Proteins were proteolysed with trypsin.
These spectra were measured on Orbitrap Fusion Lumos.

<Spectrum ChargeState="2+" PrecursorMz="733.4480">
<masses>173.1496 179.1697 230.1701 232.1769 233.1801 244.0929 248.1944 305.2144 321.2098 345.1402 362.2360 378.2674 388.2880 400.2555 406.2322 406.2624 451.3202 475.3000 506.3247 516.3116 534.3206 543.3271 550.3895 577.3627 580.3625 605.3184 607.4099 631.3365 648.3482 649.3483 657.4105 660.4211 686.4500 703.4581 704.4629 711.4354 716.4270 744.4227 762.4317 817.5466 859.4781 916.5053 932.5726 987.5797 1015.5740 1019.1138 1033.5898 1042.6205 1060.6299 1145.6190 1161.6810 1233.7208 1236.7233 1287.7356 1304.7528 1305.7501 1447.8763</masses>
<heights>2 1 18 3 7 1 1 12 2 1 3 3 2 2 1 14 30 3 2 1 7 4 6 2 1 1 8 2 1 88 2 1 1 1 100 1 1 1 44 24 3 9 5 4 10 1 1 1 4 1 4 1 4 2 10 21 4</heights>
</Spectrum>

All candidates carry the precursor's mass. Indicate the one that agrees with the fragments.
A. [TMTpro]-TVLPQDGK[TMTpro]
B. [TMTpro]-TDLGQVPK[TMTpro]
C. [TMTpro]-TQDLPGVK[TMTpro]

Candidate C: [TMTpro]-TQDLPGVK[TMTpro]. b and y ions matched to peaks: 4 for A, 4 for B and 14 for C.

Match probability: 0.99
Peaks accounted for: 244.0929 (QD internal), 305.2144 (intact tag), 378.2674 (a1), 406.2624 (b1), 451.3202 (y1), 506.3247 (a2), 516.3116 (b2-H2O), 534.3206 (b2), 550.3895 (y2), 607.4099 (y3), 631.3365 (b3-H2O), 649.3483 (b3), 686.4500 (y4-H2O), 704.4629 (y4), 744.4227 (b4-H2O), 762.4317 (b4), 817.5466 (y5), 859.4781 (b5), 916.5053 (b6), 932.5726 (y6), 987.5797 (a7), 1015.5740 (b7), 1042.6205 (y7-H2O), 1060.6299 (y7)